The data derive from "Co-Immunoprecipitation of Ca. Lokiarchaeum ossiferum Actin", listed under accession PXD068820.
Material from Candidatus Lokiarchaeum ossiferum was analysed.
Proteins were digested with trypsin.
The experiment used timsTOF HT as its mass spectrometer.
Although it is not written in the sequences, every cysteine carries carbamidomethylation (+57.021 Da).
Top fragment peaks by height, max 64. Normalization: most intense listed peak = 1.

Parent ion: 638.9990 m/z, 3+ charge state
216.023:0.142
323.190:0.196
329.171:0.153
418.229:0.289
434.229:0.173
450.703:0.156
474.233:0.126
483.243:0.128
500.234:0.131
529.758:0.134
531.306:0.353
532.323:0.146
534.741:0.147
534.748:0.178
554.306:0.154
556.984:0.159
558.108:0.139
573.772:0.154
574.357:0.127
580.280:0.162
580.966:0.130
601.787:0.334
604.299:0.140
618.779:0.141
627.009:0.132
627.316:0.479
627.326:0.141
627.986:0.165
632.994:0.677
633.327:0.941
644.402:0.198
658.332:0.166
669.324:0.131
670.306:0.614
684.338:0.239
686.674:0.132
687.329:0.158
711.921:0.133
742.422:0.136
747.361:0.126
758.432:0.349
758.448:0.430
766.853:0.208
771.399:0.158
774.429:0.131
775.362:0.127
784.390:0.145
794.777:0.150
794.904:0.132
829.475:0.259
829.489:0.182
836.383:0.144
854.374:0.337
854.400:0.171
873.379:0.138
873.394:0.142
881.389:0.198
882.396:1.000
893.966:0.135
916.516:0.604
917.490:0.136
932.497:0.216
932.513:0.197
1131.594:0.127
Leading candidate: QSLKDDPSQSANLLAEAK, 0.99
Mods: none
Chemical formula: C80H135N23O31
Precursor mass error: +3.0 ppm
Share of listed intensity explained: 40%
Cleavages seen: 9 of 17
Source protein: Immunoglobulin G-binding protein A (spa, P38507)
Taxon: Staphylococcus aureus
Observed mass: 1913.975 Da
Termini: one end was not made by the enzyme
Order not fixed by the main ion series: S2-D6, S8-Q9, A15-K18
Ion assignments:
m/z 418.229: y4
m/z 531.306: y5
m/z 644.402: y6
m/z 758.448: y7
m/z 829.475: y8
m/z 916.516: y9
m/z 1131.594: y11
m/z 893.966: y17²⁺
m/z 687.329: b6
m/z 784.390: b7
m/z 500.234: b9²⁺
m/z 669.324: b6-H2O
m/z 670.306: b6-NH3
m/z 854.400: b8-NH3
m/z 534.748: b10-H2O²⁺
m/z 684.338: b13-NH3²⁺
m/z 632.994: parent-H2O³⁺
m/z 633.327: parent-NH3³⁺